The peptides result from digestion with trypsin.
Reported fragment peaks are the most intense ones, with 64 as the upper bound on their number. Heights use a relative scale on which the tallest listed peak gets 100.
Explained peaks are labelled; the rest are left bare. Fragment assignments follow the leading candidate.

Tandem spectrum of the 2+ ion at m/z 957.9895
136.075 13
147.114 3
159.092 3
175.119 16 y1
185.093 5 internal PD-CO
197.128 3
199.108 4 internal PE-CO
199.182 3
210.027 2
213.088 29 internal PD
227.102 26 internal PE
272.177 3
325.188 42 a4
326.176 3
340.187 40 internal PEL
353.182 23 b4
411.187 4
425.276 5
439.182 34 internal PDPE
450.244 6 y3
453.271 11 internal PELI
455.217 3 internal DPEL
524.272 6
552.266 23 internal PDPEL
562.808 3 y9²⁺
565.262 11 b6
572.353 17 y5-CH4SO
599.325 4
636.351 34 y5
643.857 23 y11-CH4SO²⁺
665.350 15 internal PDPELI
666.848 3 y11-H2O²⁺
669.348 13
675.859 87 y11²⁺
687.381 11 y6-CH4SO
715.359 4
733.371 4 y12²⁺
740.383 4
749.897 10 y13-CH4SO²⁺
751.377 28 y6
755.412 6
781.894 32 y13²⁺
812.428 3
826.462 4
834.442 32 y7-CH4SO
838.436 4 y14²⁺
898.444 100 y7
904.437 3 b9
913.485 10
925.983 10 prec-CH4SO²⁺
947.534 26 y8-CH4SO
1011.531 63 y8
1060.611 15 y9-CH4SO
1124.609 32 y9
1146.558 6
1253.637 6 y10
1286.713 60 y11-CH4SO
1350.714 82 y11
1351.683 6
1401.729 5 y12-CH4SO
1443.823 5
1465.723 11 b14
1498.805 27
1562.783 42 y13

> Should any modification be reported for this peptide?
Yes, namely cyclisation to pyroglutamate on the N-terminus and oxidation on M15.

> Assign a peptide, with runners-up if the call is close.
[Gln->pyro-Glu]-QGALPDPELIFDSVM[Oxidation]KR
Assignment confidence: secure

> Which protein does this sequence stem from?
Linoleate diol synthase (SMACR_09193, A0A8S9A3N1), residues 210 to 226.

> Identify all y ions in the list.
y1, y3, y5, y6, y7, y8, y9, y10, y11, y12, y13 and y14.